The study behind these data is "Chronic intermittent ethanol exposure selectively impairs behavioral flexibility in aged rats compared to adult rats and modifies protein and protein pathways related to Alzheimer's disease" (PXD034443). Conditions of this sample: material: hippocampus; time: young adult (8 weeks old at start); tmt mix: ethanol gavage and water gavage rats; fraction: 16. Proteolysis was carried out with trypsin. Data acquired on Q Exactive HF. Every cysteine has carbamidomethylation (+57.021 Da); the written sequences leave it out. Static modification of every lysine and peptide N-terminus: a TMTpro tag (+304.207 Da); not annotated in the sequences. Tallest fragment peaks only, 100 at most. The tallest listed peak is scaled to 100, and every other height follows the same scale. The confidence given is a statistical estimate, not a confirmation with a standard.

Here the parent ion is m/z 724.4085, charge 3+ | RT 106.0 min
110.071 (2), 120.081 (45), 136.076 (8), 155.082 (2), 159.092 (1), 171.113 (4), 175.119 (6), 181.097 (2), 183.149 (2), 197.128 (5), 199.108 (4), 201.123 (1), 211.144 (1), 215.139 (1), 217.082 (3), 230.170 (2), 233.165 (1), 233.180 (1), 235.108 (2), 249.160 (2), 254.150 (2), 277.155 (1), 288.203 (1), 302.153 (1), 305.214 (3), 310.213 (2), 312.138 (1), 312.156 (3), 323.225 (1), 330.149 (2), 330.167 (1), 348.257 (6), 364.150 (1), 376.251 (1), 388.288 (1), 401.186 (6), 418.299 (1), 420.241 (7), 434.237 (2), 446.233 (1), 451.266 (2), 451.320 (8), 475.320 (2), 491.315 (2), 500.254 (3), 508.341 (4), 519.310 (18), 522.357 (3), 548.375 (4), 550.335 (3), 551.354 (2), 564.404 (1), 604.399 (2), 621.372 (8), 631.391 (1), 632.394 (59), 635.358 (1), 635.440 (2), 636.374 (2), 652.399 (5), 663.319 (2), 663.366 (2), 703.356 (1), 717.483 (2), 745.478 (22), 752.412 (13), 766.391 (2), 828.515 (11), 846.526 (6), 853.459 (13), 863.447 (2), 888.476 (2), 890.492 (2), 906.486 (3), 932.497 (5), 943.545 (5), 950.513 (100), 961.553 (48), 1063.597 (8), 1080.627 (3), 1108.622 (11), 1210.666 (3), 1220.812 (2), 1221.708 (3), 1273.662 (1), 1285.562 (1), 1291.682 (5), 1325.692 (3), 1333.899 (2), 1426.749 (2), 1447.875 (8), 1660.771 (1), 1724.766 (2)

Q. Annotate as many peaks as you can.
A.
175.119 → y1
288.203 → y2
451.266 → y3
550.335 → y4
621.372 → y5
752.412 → y6
853.459 → y7
950.513 → y8
1063.597 → y9
1210.666 → y10
1325.692 → y11
1426.749 → y12
420.241 → b1
519.310 → b2
632.394 → b3
745.478 → b4
846.526 → b5
961.553 → b6
1108.622 → b7
1221.708 → b8
434.237 → y3-NH3
932.497 → y8-H2O
828.515 → b5-H2O
943.545 → b6-H2O
491.315 → a2
604.399 → a3
717.483 → a4
1080.627 → a7
171.113 → internal-AV
181.097 → internal-PT-H2O
183.149 → internal-LP-CO
197.128 → internal-LT-H2O
199.108 → internal-PT
211.144 → internal-LP
215.139 → internal-LT
217.082 → internal-TD
249.160 → internal-YI-CO
277.155 → internal-YI
302.153 → internal-MAV
312.138 → internal-PTM-H2O
312.156 → internal-LTD-H2O
330.149 → internal-PTM
330.167 → internal-LTD
364.150 → internal-TDF
401.186 → internal-PTMA
500.254 → internal-PTMAV
663.319 → internal-PTMAVY
120.081 → immonium F
136.076 → immonium Y
305.214 → cleaved tag

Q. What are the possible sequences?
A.
  DVLLTDFLPTMAVYIR	0.99

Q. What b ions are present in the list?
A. b1, b2, b3, b4, b5, b6, b7 and b8.

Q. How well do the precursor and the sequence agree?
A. Referenced to the computed m/z of 724.4084, the error is +0.2 ppm.

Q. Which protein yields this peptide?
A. Dehydrogenase/reductase SDR family member 7B (Dhrs7b, Q5RJY4), residues 286 to 301.